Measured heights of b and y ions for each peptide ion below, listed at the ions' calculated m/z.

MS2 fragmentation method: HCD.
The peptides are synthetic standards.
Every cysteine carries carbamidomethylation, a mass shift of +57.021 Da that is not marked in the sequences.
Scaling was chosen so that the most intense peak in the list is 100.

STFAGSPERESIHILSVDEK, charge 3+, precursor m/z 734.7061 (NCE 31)
147.113=43 y1
189.087=45 b2
276.155=82 y2
336.155=30 b3
391.182=19 y3
407.193=11 b4
470.759=26 y8²⁺
490.251=13 y4
551.246=5 b6
570.817=5 y10²⁺
577.283=32 y5
690.367=56 y6
700.334=58 b13²⁺
713.388=7 y12²⁺
756.876=30 b14²⁺
777.341=11 b8
803.451=42 y7
813.418=16 b15²⁺
826.436=47 y14²⁺
869.952=37 y15²⁺
898.463=100 y16²⁺
933.981=94 y17²⁺
940.510=25 y8
963.981=33 b18²⁺
1007.516=63 y18²⁺
1028.503=11 b19²⁺

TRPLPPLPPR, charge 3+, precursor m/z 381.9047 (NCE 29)
175.119=26 y1
185.116=3 y3²⁺
234.650=4 b4²⁺
258.156=4 b2
272.172=8 y2
283.176=48 b5²⁺
290.184=1 y5²⁺
331.703=5 b6²⁺
338.711=2 y6²⁺
355.209=5 b3
369.224=61 y3
468.293=100 b4
482.309=9 y4
565.346=5 b5
579.361=38 y5

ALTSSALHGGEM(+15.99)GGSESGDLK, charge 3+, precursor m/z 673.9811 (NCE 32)
147.113=25 y1
185.128=94 b2
260.197=71 y2
286.176=18 b3
368.180=1 y7²⁺
375.224=5 y3
432.245=15 y4
460.240=5 b5
498.719=5 y10²⁺
519.277=28 y5
531.277=1 b6
563.240=1 y11²⁺
591.751=1 y12²⁺
620.262=2 y13²⁺
648.320=11 y6
688.791=50 y14²⁺
735.352=14 y7
745.333=14 y15²⁺
780.852=14 y16²⁺
792.373=25 y8
823.360=1 b18²⁺
824.368=39 y17²⁺
849.395=35 y9
867.884=55 y18²⁺
918.407=100 y19²⁺
974.949=2 y20²⁺
996.430=8 y10
1024.506=4 b11
1125.473=2 y11
1182.494=9 y12
1239.516=32 y13
1376.575=12 y14
1501.659=1 b16

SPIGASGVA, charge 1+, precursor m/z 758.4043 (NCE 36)
185.092=90 b2
189.123=9 y2
246.145=4 y3
298.176=40 b3
333.177=4 y4
355.198=100 b4
404.214=1 y5
426.235=62 b5
461.235=2 y6
513.267=10 b6
570.288=21 b7
574.320=1 y7
669.357=7 b8
671.372=4 y8

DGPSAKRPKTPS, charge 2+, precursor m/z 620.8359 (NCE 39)
203.103=100 y2
304.150=9 y3
469.264=4 b9²⁺
534.812=14 y10²⁺
563.322=31 y11²⁺
685.399=11 y6
712.374=7 b7
813.494=13 y7
884.531=13 y8
937.521=9 b9
971.563=16 y9
1038.569=11 b10

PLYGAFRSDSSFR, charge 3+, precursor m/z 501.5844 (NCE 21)
175.119=1 y1
211.144=17 b2
374.207=3 b3
403.221=1 b7²⁺
431.229=1 b4
496.251=3 y4
501.244=4 y8²⁺
504.251=1 b9²⁺
536.762=1 y9²⁺
565.273=18 y10²⁺
591.283=1 b11²⁺
646.805=100 y11²⁺
698.310=1 y6
703.347=24 y12²⁺

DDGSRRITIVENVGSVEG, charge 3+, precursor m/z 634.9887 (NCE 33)
205.082=15 y2
507.770=6 b9²⁺
557.304=11 b10²⁺
621.826=33 b11²⁺
678.847=87 b12²⁺
728.381=13 b13²⁺
756.892=42 b14²⁺
800.401=100 b7
800.408=100 b15²⁺
836.952=11 y16²⁺
849.942=25 b16²⁺
894.466=7 y17²⁺

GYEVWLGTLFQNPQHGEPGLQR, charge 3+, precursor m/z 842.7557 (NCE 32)
175.119=49 y1
221.092=96 b2
303.178=11 y2
350.135=100 b3
447.233=10 y8²⁺
449.203=24 b4
473.283=4 y4
559.789=19 y10²⁺
570.336=94 y5
616.810=10 y11²⁺
635.282=16 b5
699.378=16 y6
754.374=18 y13²⁺
756.400=46 y7
889.950=17 y16²⁺
893.459=29 y8
946.492=18 y17²⁺
1021.517=7 y9
1039.532=11 y18²⁺
1118.570=47 y10
1232.613=20 y11
1360.672=12 y12

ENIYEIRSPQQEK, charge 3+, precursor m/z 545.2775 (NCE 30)
147.113=11 y1
244.093=12 b2
276.155=3 y2
315.166=1 y5²⁺
357.177=1 b3
404.214=2 y3
436.733=10 y7²⁺
493.275=34 y8²⁺
532.273=1 y4
557.796=60 y9²⁺
629.325=3 y5
639.328=100 y10²⁺
695.870=27 y11²⁺
716.357=3 y6
744.360=2 b12²⁺
752.891=5 y12²⁺
872.458=2 y7
1114.585=1 y9

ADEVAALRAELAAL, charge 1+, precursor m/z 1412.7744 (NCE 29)
557.257=6 b6
670.341=3 b7
826.442=8 b8
1026.521=15 b10
1097.668=16 y11
1139.605=3 b11
1210.643=5 b12
1226.710=100 y12
1281.680=12 b13